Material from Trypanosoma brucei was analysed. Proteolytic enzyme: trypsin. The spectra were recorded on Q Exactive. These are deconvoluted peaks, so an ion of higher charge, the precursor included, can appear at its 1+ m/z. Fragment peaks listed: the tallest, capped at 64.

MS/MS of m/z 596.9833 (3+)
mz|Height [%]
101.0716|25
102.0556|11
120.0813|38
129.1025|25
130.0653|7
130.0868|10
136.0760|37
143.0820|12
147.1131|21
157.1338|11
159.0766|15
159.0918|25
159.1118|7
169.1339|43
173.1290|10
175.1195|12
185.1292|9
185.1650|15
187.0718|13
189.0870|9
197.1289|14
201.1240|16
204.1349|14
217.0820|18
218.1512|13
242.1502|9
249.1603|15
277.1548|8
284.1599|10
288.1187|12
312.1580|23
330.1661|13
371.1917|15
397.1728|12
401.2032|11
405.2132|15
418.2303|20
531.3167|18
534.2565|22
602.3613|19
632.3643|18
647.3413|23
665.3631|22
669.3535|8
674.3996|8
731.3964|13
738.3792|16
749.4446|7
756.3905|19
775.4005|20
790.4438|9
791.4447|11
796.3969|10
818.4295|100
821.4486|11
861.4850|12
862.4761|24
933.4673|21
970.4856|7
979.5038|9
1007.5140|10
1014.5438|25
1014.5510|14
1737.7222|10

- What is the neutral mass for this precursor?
  1787.928 Da [(m/z − 1.00728) × 3].

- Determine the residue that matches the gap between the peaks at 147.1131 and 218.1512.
  Between the peaks lies a gap of 71.0381, matching alanine (A), for which the residue mass is 71.0371.

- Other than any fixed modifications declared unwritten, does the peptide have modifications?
  None to report.

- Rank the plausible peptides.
  YLQELQPVSEAIAEAK (99%)

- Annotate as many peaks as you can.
  818.43  y(8)
136.08  imm Y
101.07  imm Q
1014.54  y(10)
129.10  y(1)-H2O
647.34  b(5)
534.26  b(4)
147.11  y(1)
775.40  b(6)
418.23  y(4)
531.32  y(5)
201.12  y(2)-NH3
249.16  a(2)
405.21  b(3)
371.19  internal LQE
330.17  y(3)-NH3
731.40  y(7)
218.15  y(2)
288.12  internal SEA
401.20  y(4)-NH3
102.06  imm E
130.09  y(1)-NH3
284.16  internal PVS
277.15  b(2)

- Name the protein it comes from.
  Nuclear segregation protein (Tb10.61.2670, Q388I7), residues 168 to 183.